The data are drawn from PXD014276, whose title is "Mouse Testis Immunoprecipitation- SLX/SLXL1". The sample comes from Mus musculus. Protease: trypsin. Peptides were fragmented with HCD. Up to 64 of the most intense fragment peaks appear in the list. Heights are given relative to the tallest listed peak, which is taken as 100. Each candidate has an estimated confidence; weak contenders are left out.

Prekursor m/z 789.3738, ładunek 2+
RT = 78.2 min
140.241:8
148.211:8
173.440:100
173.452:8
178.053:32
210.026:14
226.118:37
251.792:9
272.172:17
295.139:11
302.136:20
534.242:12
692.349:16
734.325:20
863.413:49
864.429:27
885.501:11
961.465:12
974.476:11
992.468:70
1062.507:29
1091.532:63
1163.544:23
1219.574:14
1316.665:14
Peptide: SSSPQVEGNFAMAPR, probability 99%
Formula: C66H104N20O23S
Mass error: +1.7 ppm
Bond coverage: 7 of 14
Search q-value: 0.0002
From protein: Protein angel homolog 1 (Angel1, Q8VCU0)
Protein positions: 36-50
Protein's organism: Mus musculus
Residues the ladder does not order: G8-N9, F10-A13, P14-R15
Peak assignments: 992.468 y9, 1091.532 y10, 863.413 y8, 272.172 y2, 692.349 y6, 1219.574 y11, 1316.665 y12